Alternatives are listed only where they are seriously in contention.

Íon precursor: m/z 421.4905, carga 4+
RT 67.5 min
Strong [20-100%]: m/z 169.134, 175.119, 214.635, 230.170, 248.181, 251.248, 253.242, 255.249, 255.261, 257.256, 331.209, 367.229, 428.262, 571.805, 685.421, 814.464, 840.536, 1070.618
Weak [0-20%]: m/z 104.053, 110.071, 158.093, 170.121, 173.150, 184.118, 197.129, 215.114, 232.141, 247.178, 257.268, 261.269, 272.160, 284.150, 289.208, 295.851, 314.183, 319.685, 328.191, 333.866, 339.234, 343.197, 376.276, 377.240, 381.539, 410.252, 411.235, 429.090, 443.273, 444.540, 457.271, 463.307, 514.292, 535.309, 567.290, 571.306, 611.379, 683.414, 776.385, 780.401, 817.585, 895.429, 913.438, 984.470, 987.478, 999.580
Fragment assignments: y1 +R at 175.12 | y2 +G at 232.14 | y3 +V at 331.21 | y4 +P at 428.26 | y4^2 at 214.64 | b8^2 at 457.27 | b9^2 +N at 514.29 | b10^2 +D at 571.81 | y1-NH3 at 158.09 | y2-NH3 at 215.11 | y3-NH3 at 314.18 | y4-H2O at 410.25 | y4-NH3 at 411.24 | y6-H2O^2 at 319.69 | int(QIT) at 343.20 | imm(M) at 104.05
Best match: GILRQITMNDLPVGR (prob. 0.99)
Mods: none | Precursor mass error: +1.9 ppm | Bond coverage: 7 of 14 | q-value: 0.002

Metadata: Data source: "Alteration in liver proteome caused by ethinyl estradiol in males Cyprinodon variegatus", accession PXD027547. Taxon: Cyprinodon variegatus. The sample: run type: fraction series; material: liver; sex: male; TMT mix: 5 ethinyl estradiol 100 ng/L pools and 5 solvent control (DMSO) pools; time: 7 days exposure. Peptides were generated by digestion with trypsin. Spectrometer: LTQ Orbitrap Elite.